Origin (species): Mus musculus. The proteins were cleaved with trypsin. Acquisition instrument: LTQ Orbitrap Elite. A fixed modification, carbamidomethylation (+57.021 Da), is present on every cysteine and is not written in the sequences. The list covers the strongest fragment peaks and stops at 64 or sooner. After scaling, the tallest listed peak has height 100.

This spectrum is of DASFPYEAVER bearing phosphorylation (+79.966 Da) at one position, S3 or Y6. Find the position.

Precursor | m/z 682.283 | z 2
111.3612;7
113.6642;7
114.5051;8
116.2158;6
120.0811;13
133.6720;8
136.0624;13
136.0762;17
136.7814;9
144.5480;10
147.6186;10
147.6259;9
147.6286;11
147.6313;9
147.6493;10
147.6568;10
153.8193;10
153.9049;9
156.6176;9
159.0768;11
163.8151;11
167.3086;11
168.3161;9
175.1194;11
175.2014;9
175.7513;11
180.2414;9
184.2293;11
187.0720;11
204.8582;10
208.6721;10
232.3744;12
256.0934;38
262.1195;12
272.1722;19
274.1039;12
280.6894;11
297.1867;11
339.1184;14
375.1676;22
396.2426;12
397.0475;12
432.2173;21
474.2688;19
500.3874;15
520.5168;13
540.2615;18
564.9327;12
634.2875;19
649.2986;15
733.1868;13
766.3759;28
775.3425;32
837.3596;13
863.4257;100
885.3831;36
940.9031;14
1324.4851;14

S3 accounts for y7(2+) at 432.2173, y6 at 766.3759 and y7 at 863.4257, which Y6 cannot do. The modification resides on S3; written in full, DAS[+79.9663]FPYEAVER.

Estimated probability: 99%
Matched peaks: y1 = 175.1194; y4 = 474.2688; y6 = 766.3759; y7 = 863.4257; y7(2+) = 432.2173; b2 = 187.0720; y9-98(2+) = 540.2615; b3-98 = 256.0934; a2 = 159.0768; imm(F) = 120.0811; imm(Y) = 136.0762